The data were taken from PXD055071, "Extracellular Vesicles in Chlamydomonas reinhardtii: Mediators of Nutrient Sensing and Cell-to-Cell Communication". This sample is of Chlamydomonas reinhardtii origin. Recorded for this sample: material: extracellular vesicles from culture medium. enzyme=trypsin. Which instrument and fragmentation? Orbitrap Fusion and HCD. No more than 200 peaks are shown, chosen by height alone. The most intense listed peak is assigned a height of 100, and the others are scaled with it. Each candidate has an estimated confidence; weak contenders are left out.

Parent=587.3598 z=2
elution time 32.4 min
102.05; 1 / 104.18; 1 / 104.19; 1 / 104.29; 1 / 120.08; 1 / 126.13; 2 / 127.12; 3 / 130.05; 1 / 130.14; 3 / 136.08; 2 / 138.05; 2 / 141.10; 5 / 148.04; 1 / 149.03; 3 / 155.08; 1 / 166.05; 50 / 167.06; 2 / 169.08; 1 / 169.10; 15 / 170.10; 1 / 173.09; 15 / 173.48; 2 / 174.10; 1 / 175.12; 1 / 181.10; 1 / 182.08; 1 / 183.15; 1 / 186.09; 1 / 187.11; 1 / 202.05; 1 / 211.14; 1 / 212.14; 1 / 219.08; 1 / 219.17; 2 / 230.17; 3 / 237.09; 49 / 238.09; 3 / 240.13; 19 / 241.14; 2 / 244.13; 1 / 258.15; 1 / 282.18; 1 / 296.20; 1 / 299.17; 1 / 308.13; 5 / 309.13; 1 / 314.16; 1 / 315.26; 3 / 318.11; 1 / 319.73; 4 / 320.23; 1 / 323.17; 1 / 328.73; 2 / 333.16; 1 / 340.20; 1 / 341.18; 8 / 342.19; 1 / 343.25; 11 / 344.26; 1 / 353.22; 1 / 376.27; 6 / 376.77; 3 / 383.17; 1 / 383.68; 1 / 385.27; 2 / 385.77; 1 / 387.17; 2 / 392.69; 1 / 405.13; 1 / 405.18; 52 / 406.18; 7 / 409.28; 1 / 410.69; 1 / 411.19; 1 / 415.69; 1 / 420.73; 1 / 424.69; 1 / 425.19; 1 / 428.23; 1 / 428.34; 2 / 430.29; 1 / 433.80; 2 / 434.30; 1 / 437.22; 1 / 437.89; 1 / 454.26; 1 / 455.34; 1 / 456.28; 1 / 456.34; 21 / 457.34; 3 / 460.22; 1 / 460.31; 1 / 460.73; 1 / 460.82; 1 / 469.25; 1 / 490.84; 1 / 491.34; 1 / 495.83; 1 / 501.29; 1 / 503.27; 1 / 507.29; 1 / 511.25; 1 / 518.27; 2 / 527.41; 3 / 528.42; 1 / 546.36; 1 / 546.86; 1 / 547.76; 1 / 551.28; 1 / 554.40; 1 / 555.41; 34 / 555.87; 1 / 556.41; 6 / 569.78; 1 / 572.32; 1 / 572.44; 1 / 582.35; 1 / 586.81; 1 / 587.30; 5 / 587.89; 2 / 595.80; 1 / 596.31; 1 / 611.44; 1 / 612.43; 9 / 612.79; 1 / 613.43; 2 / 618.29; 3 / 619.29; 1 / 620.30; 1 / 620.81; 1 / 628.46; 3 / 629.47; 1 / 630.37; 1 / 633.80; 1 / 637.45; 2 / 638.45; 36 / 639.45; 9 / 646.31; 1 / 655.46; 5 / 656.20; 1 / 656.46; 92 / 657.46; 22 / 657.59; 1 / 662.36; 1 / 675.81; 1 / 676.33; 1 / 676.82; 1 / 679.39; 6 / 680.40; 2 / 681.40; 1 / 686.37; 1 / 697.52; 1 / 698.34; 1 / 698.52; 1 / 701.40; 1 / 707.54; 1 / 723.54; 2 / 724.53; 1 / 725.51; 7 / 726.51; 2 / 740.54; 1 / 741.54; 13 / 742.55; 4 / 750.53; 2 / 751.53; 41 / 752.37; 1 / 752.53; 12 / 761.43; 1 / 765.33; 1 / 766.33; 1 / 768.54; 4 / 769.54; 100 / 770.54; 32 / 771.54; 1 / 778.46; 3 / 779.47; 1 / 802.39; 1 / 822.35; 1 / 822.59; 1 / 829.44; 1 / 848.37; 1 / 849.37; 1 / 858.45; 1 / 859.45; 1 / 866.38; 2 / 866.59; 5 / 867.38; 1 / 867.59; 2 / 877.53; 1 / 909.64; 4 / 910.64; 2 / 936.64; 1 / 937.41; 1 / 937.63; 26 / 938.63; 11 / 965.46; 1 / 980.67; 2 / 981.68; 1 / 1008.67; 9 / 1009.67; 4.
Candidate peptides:
1. (+229.16)-LLVTLPAAM(+15.99), probability 99%
Modifications: a TMT 6/10/11-plex tag on the N-terminus and oxidation on M9; Chemical formula: C51[13C]4H97N10[15N]O14S; Error: +0.7 ppm; Explained intensity: 84%; Bond coverage: 8 of 8; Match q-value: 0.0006; Cleavage: one end was not made by the enzyme; Order not shown by the fragments: none
Assignments:
m/z 102.05: y1-CH4SO
m/z 126.13: reporter ion
m/z 127.12: reporter ion
m/z 130.14: reporter ion
m/z 141.10: PA-CO internal
m/z 148.04: y1-H2O
m/z 166.05: y1
m/z 167.06: y1 iso1
m/z 169.10: PA internal
m/z 170.10: PA internal iso1
m/z 173.09: y2-CH4SO
m/z 174.10: y2-CH4SO iso1
m/z 183.15: LP-CO internal
m/z 211.14: LP internal
m/z 219.08: y2-H2O
m/z 230.17: intact tag
m/z 237.09: y2
m/z 238.09: y2 iso1
m/z 240.13: PAA internal
m/z 241.14: PAA internal iso1
m/z 244.13: y3-CH4SO
m/z 282.18: LPA internal
m/z 308.13: y3
m/z 309.13: y3 iso1
m/z 315.26: a1
m/z 341.18: y4-CH4SO
m/z 342.19: y4-CH4SO iso1
m/z 343.25: b1
m/z 344.26: b1 iso1
m/z 353.22: LPAA internal
m/z 387.17: y4-H2O
m/z 405.18: y4
m/z 406.18: y4 iso1
m/z 428.34: a2
m/z 454.26: y5-CH4SO
m/z 456.34: b2
m/z 457.34: b2 iso1
m/z 518.27: y5
m/z 527.41: a3
m/z 528.42: a3 iso1
m/z 555.41: b3
m/z 556.41: b3 iso1
m/z 628.46: a4
m/z 629.47: a4 iso1
m/z 638.45: b4-H2O
m/z 639.45: b4-H2O iso1
m/z 656.46: b4
m/z 657.46: b4 iso1
m/z 741.54: a5
m/z 742.55: a5 iso1
m/z 751.53: b5-H2O
m/z 752.53: b5-H2O iso1
m/z 769.54: b5
m/z 770.54: b5 iso1
m/z 771.54: b5 iso2
m/z 866.59: b6
m/z 867.59: b6 iso1
m/z 909.64: a7
m/z 910.64: a7 iso1
m/z 937.63: b7
m/z 938.63: b7 iso1
m/z 980.67: a8
m/z 981.68: a8 iso1
m/z 1008.67: b8
m/z 1009.67: b8 iso1